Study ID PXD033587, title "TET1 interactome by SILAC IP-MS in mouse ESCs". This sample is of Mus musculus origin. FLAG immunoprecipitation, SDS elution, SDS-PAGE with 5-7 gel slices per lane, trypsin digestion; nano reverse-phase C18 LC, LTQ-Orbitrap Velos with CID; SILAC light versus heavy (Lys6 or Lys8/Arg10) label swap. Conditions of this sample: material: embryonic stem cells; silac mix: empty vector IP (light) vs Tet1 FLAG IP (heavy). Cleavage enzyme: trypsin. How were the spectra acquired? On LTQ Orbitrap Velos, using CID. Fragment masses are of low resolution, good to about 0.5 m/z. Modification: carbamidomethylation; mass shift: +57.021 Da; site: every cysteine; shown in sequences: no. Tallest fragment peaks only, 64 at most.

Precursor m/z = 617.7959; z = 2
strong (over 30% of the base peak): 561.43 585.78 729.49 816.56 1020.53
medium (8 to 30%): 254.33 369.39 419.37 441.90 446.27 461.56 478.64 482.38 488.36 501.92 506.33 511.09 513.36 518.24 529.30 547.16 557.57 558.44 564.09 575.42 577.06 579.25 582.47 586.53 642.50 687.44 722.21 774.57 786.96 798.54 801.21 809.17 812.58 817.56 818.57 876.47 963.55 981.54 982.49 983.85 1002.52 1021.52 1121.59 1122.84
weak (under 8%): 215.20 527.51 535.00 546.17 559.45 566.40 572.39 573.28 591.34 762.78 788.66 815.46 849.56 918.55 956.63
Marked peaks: 254.33 -> y2 +VK(+8); 369.39 -> y3 +D; 513.36 -> y5 +GS; 642.50 -> y6 +E; 729.49 -> y7 +S; 816.56 -> y8 +S; 963.55 -> y9 +M(ox); 482.38 -> y9^2; 1020.53 -> y10 +G; 511.09 -> y10^2; 1121.59 -> y11 +T; 561.43 -> y11^2; 215.20 -> b2 +IT; 419.37 -> b4 +GM(ox); 506.33 -> b5 +S; 981.54 -> b10; 798.54 -> y8-18; 1002.52 -> y10-18; 488.36 -> b5-18; 575.42 -> b6-18; 817.56 -> y8 13C; 982.49 -> b10 13C; 1021.52 -> y10 13C
Possible identities: {"ITGM(ox)SSEGSDVK(+8)": 0.99}
Molecular formula: C42[13C]6H83N11[15N]2O22S
Monoisotopic mass: 1233.5638 Da
Bonds covered: 9 of 11
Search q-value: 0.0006
Protein's organism: Mus musculus
Observed mass: 1233.577 Da
Stretches of unproven order: G8-S9, V11-K12